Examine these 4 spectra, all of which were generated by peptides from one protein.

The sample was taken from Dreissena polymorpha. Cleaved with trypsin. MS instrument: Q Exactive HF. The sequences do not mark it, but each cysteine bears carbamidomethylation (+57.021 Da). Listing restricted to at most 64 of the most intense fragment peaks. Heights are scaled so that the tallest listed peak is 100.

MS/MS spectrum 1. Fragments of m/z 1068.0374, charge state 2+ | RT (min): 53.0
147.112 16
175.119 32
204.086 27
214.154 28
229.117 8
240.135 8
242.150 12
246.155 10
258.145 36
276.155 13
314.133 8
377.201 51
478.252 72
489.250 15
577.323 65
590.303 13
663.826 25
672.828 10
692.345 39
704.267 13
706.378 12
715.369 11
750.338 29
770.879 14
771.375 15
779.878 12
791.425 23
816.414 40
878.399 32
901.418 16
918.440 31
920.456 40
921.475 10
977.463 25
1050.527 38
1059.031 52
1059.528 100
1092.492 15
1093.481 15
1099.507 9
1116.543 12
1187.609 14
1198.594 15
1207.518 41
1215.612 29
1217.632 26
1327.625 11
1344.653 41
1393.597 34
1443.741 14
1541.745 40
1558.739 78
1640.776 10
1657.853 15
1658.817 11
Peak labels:
y1: 147.112
y2: 276.155
y3: 377.201
y4: 478.252
y5: 577.323
y6: 692.345
y8: 920.456
y11: 1217.632
y15^2: 816.414
b2: 242.150
b8: 918.440
b10: 1116.543
b11: 1215.612
b12: 1344.653
b12^2: 672.828
b14: 1558.739
b14^2: 779.878
y2-H2O: 258.145
b8-NH3: 901.418
b10-NH3: 1099.507
b11-NH3: 1198.594
b12-NH3: 1327.625
b12-H2O^2: 663.826
b14-H2O^2: 770.879
b15-NH3: 1640.776
a2: 214.154
a11: 1187.609
parent-H2O^2: 1059.031
parent-NH3^2: 1059.528
VE internal: 229.117
b14-H2O^2+i: 771.375
Proposed peptide: QIFDSRGNPTVEVDVTTEK
Confidence: 0.99

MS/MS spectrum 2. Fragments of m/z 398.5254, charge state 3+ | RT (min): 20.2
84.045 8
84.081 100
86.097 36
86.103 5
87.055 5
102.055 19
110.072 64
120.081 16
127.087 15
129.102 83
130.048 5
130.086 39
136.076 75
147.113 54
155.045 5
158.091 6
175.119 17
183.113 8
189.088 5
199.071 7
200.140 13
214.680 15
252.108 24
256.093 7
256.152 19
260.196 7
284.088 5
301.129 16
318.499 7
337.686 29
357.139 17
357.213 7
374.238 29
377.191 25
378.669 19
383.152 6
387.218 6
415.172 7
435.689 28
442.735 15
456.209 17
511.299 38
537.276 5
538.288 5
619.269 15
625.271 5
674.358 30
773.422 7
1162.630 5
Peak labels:
y1: 147.113
y2: 260.196
y3: 374.238
y4: 511.299
y4^2: 256.152
y5: 674.358
y5^2: 337.686
y6: 773.422
y6^2: 387.218
y1-H2O: 129.102
y1-NH3: 130.086
y3-NH3: 357.213
y7-H2O^2: 442.735
b4-CH4SO: 357.139
b5-CH4SO: 456.209
b6-CH4SO: 619.269
parent-CH4SO^3: 377.191
HN internal: 252.108
YH internal: 301.129
YHN internal: 415.172
imm(E-H2O): 84.045
imm(K-NH3): 84.081
imm(L/I): 86.097
imm(N): 87.055
imm(E): 102.055
imm(H): 110.072
imm(Y): 136.076
Proposed peptide: M(+15.99)GSEVYHNLK
Confidence: 0.99

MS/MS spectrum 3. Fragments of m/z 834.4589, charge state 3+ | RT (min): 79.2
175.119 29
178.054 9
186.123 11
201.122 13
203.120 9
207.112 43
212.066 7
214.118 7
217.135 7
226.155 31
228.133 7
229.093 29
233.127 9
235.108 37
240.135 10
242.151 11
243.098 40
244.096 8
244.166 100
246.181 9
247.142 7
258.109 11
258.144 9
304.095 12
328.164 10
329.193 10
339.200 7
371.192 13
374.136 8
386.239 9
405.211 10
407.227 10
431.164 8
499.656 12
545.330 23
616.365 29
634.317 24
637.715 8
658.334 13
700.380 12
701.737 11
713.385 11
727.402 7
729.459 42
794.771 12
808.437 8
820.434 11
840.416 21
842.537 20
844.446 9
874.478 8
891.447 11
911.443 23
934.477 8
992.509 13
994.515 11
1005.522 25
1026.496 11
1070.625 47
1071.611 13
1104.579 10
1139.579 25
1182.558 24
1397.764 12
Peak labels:
y2: 246.181
y5: 545.330
y6: 616.365
y7: 729.459
y8: 842.537
y10: 1070.625
y13: 1397.764
b2: 235.108
b4: 405.211
b8: 820.434
b9: 934.477
b10: 1005.522
b11: 1104.579
b13-NH3^2: 658.334
a2: 207.112
IAG internal: 242.151
AGE internal: 258.109
VNN internal: 328.164
IAGE internal: 371.192
Proposed peptide: AYLGKGVMNAVNNVNNIIAGELVK
Confidence: 0.99

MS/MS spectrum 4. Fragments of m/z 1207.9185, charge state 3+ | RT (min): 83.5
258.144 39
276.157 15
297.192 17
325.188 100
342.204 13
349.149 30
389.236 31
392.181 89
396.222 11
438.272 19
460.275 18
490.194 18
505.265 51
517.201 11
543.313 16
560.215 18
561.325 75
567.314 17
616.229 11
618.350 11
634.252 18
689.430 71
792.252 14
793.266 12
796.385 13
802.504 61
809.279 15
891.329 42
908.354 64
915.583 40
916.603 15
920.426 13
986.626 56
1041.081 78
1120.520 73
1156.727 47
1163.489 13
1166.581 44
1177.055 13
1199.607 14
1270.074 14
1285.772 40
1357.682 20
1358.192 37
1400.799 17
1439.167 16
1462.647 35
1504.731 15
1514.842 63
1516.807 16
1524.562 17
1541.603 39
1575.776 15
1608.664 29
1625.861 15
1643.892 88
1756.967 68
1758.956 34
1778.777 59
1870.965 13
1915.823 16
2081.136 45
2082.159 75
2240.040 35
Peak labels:
y2: 276.157
y3: 389.236
y4: 460.275
y5: 561.325
y6: 689.430
y7: 802.504
y8: 915.583
y9: 986.626
y11: 1156.727
y12: 1285.772
y13: 1400.799
y14: 1514.842
y15: 1643.892
y16: 1756.967
y19: 2081.136
y19^2: 1041.081
y26^2: 1357.682
b3: 349.149
b7: 809.279
b8: 908.354
b15: 1541.603
y2-H2O: 258.144
y5-H2O: 543.313
y15-H2O: 1625.861
b5-H2O: 517.201
b7-NH3: 792.252
b8-NH3: 891.329
b15-NH3: 1524.562
PNI internal: 325.188
APNI internal: 396.222
PNIL internal: 438.272
PNILE internal: 567.314
y26^2+i: 1358.192
Proposed peptide: YGQDACNVGDEGGFAPNILENDEGLALLKTAIEK
Confidence: 0.99

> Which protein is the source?
Enolase (DPMN_159151, A0A9D4IQG2).

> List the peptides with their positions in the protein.
QIFDSRGNPTVEVDVTTEK (10-28), AYLGKGVMNAVNNVNNIIAGELVK (56-79), MGSEVYHNLK (184-193), YGQDACNVGDEGGFAPNILENDEGLALLKTAIEK (200-233).

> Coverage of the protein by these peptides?
They cover 87 of 436 residues (20%).